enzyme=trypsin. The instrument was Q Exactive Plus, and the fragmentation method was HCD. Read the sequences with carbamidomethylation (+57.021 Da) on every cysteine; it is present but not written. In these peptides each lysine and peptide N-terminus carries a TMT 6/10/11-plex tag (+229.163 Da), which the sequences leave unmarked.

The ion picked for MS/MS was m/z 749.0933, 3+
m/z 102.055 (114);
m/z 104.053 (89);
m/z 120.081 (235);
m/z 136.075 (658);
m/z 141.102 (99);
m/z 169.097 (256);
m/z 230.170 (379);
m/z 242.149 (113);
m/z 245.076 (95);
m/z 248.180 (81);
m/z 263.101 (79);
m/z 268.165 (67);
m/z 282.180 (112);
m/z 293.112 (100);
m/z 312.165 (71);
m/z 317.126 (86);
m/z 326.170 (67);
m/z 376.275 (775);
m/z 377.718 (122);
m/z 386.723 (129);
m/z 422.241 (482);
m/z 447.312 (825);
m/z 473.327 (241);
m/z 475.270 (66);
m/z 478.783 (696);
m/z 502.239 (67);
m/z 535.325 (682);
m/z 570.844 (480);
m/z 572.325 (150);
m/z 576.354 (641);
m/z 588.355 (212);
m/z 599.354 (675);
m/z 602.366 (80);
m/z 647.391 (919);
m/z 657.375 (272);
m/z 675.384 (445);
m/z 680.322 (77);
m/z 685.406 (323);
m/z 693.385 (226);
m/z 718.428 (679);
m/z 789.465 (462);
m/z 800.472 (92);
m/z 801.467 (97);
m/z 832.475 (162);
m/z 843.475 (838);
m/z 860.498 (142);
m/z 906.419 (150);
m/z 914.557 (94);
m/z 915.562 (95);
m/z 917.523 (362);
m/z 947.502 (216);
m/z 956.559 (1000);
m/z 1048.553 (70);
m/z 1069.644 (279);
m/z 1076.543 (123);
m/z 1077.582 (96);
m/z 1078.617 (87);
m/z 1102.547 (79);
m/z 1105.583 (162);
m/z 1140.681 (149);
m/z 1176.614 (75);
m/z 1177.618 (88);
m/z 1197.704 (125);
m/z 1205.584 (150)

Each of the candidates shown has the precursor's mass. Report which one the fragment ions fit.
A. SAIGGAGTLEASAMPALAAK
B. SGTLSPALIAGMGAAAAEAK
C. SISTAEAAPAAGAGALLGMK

(B)

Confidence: high, 99%
Matched peaks: 102.055 immonium E, 104.053 immonium M, 141.102 int(PA-CO), 169.097 int(PA), 230.170 intact tag, 242.149 int(IAG), 282.180 int(PAL), 317.126 int(AGMG), 376.275 y(1), 386.723 y(6)-NH3²⁺, 422.241 y(7)-NH3²⁺, 447.312 y(2), 475.270 b(3), 576.354 y(3), 588.355 b(4), 647.391 y(4), 657.375 b(5)-H2O, 675.384 b(5), 693.385 y(13)-NH3²⁺, 718.428 y(5), 789.465 y(6), 843.475 b(7), 860.498 y(7), 917.523 y(8), 956.559 b(8), 1069.644 b(9), 1105.583 y(10), 1140.681 b(10), 1176.614 y(11), 1177.618 y(11)+i, 1197.704 b(11)